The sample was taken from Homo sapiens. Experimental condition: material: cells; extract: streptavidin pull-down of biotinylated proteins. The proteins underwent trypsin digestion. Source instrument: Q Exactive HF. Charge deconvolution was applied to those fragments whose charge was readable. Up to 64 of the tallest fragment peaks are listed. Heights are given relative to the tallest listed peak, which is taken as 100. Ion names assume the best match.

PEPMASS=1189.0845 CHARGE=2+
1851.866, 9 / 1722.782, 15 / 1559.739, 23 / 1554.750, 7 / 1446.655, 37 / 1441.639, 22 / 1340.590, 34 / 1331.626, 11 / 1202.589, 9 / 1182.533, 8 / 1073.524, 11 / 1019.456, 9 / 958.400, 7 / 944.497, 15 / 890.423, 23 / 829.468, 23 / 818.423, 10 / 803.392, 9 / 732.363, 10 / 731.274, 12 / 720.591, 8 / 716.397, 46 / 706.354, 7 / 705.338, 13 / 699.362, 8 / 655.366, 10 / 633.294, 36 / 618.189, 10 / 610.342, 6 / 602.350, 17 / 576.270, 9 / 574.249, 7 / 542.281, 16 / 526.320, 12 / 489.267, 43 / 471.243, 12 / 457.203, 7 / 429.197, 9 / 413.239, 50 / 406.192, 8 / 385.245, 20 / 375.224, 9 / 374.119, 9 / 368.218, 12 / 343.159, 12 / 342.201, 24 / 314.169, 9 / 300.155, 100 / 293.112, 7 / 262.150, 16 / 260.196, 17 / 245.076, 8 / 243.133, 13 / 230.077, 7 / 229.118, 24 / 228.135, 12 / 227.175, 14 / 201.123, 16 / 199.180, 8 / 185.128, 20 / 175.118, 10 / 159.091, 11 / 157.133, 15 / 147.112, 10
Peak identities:
y1	147.112
y2	260.196
y3	375.224
y4	489.267
y5	602.350
y6	716.397
y7	829.468
y8	944.497
y10	1202.589
y11	1331.626
y12	1446.655
y13	1559.739
y14	1722.782
y15	1851.866
b2	185.128
b3	300.155
b4	413.239
b5	526.320
b6	655.366
b7	818.423
y6-NH3	699.362
a2	157.133
a4	385.245
int. LL-CO	199.180
int. LD-CO	201.123
int. LL	227.175
int. IN	228.135
int. LD	229.118
int. ND	230.077
int. LE	243.133
int. DE	245.076
int. EY	293.112
int. LDL	342.201
int. DIN	343.159
int. DEE	374.119
int. NIND	457.203
int. DLLE	471.243
ID: ALDLLEYIDEEEDININDLK [confident]
Modified residues: none
Calculated monoisotopic mass: 2376.1584 Da
Error: -1.7 ppm
Backbone bonds with an ion: 17 of 19
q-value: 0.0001
Protein match: Nuclear pore complex protein Nup133 (NUP133, Q8WUM0)
Residues: 1051-1070
Protein's organism: Homo sapiens
Measured neutral mass: 2376.154 Da